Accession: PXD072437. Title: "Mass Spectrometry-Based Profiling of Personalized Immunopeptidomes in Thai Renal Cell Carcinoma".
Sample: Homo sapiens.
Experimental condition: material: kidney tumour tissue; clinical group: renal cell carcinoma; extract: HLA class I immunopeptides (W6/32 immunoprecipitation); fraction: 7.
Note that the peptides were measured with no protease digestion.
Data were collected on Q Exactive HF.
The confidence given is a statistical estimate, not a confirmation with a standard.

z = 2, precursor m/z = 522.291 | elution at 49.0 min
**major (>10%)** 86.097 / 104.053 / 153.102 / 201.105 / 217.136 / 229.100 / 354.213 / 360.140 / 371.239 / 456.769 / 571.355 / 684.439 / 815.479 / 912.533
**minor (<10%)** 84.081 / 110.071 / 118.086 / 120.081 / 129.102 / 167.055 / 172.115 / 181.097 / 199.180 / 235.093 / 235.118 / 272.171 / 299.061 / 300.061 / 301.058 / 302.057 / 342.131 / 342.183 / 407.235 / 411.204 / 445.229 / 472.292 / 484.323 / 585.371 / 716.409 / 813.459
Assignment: MPMISIPRV
Certainty: 0.99
Lower-ranked matches: -
Modified residues: none | Calculated monoisotopic mass: 1042.5667 Da | Matched intensity: 78% | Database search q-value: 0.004 | Protein match: Phospholipid phosphatase-related protein type 5 (PLPPR5, Q32ZL2) | Location: 292-300 | Protein's organism: Homo sapiens | Precursor neutral mass: 1042.567 Da
Peak annotations:
y1: 118.086
y3: 371.239
y4: 484.323
y5: 571.355
y6: 684.439
y7: 815.479
y8: 912.533
y8(2+): 456.769
b2: 229.100
b3: 360.140
y3-NH3: 354.213
b3-H2O: 342.131
a2: 201.105
PMI internal: 342.183
immonium L/I: 86.097
immonium M: 104.053